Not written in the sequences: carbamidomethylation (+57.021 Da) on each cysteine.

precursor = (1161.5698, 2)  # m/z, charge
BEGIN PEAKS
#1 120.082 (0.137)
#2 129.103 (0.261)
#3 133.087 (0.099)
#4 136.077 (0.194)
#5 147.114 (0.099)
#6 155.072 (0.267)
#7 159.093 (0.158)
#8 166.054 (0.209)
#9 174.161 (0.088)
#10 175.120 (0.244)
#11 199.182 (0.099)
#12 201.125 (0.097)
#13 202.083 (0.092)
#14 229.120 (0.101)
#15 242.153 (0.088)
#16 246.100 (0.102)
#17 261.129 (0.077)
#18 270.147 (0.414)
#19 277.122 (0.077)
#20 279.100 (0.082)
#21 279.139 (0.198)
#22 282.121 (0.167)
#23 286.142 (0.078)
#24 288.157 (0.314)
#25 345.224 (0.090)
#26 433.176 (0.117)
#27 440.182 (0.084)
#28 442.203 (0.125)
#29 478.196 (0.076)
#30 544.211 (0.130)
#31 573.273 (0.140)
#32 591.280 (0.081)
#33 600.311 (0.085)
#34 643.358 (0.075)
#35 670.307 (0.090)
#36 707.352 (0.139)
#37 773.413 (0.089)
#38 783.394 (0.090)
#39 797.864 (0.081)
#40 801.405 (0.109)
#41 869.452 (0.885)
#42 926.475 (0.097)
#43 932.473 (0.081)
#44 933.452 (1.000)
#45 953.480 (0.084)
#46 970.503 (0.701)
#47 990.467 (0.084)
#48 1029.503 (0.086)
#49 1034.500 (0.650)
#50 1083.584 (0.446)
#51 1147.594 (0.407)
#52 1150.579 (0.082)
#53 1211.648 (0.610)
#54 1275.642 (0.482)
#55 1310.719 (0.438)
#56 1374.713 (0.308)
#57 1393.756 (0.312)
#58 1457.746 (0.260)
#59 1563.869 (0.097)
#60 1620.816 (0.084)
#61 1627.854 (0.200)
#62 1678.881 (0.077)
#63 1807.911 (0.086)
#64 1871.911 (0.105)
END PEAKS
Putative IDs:
* SSIVEDGLM[+15.9949]VQITPETM[+15.9949]NGLR [99%]
Modifications: oxidation on M9 and oxidation on M17
Chemical formula: C96H164N26O36S2
Mass error: +0.3 ppm
Share of listed intensity explained: 64%
Bonds covered: 10 of 20
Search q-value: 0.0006
From protein: Zinc finger FYVE domain-containing protein 16 (ZFYVE16, Q7Z3T8)
Order not fixed by the main ion series: S1-I3, V4-L8, P14-E15, T16-N18, G19-L20
Fragment ions:
BEGIN PEAKS
#1 120.082 (0.137) ?
#2 129.103 (0.261) ?
#3 133.087 (0.099) ?
#4 136.077 (0.194) ?
#5 147.114 (0.099) ?
#6 155.072 (0.267) ?
#7 159.093 (0.158) ?
#8 166.054 (0.209) ?
#9 174.161 (0.088) ?
#10 175.120 (0.244) y1+
#11 199.182 (0.099) ?
#12 201.125 (0.097) ?
#13 202.083 (0.092) ?
#14 229.120 (0.101) ?
#15 242.153 (0.088) ?
#16 246.100 (0.102) ?
#17 261.129 (0.077) ?
#18 270.147 (0.414) b3-H2O+
#19 277.122 (0.077) ?
#20 279.100 (0.082) ?
#21 279.139 (0.198) ?
#22 282.121 (0.167) ?
#23 286.142 (0.078) DGL internal
#24 288.157 (0.314) b3+
#25 345.224 (0.090) y3+
#26 433.176 (0.117) DGLM[+15.9949] internal
#27 440.182 (0.084) ?
#28 442.203 (0.125) ?
#29 478.196 (0.076) ?
#30 544.211 (0.130) ?
#31 573.273 (0.140) ?
#32 591.280 (0.081) ?
#33 600.311 (0.085) ?
#34 643.358 (0.075) y6-CH4SO+
#35 670.307 (0.090) b7-H2O+
#36 707.352 (0.139) y6+
#37 773.413 (0.089) a8+
#38 783.394 (0.090) b8-H2O+
#39 797.864 (0.081) ?
#40 801.405 (0.109) b8+
#41 869.452 (0.885) y8-CH4SO+
#42 926.475 (0.097) ?
#43 932.473 (0.081) ?
#44 933.452 (1.000) y8+
#45 953.480 (0.084) ?
#46 970.503 (0.701) y9-CH4SO+
#47 990.467 (0.084) ?
#48 1029.503 (0.086) b10-H2O+
#49 1034.500 (0.650) y9+
#50 1083.584 (0.446) y10-CH4SO+
#51 1147.594 (0.407) y10+
#52 1150.579 (0.082) ?
#53 1211.648 (0.610) y11-CH4SO+
#54 1275.642 (0.482) y11+
#55 1310.719 (0.438) y12-CH4SO+
#56 1374.713 (0.308) y12+
#57 1393.756 (0.312) ?
#58 1457.746 (0.260) y13-CH4SO+
#59 1563.869 (0.097) ?
#60 1620.816 (0.084) ?
#61 1627.854 (0.200) y15-CH4SO+
#62 1678.881 (0.077) ?
#63 1807.911 (0.086) ?
#64 1871.911 (0.105) ?
END PEAKS

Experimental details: The sample was taken from Homo sapiens. Proximity-labelling proteomics to find proteins interacting with the Kv1.3 potassium channel in Jurkat T cells. TurboID was fused to the N or C terminus of Kv1.3, or to a C-terminal fusion lacking the PDZ-binding motif, and stably expressed. Biotinylated proteins (streptavidin pull-down) and whole-cell proteomes were compared with untransduced control cells (n=3 per group). The sample: strain: Jurkat clone E6-1; material: cells; medium: RPMI-1640 with 10% FBS. Proteolytic enzyme: trypsin. The instrument used was Q Exactive. Peaks come from MaxQuant's processed lists, in which most multiply charged fragments are given as 1+.